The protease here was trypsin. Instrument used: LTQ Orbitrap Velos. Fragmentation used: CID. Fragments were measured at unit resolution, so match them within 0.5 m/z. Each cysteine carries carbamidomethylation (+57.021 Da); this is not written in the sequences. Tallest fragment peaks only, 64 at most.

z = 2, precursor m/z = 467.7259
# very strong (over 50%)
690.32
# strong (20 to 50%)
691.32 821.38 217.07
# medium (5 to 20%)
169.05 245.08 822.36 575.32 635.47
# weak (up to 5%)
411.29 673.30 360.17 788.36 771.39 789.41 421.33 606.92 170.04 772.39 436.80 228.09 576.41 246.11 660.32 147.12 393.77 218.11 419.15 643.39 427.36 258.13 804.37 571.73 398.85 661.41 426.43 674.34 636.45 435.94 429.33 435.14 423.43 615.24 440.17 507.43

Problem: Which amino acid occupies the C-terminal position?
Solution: K, lysine.

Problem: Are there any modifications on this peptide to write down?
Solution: No reportable modification.

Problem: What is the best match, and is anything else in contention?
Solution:
1) IMDNWQK (99%)

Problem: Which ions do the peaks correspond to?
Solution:
| m/z | ion |
|---|---|
| 217.07 | a2 |
| 245.08 | b2 |
| 360.17 | b3 |
| 411.29 | y6 2+ |
| 575.32 | y4 |
| 576.41 | y4 13C |
| 673.30 | y5-NH3 |
| 674.34 | y5-NH3 13C |
| 690.32 | y5 |
| 691.32 | y5 13C |
| 771.39 | b6-NH3 |
| 788.36 | b6 |
| 821.38 | y6 |
| 822.36 | y6 13C |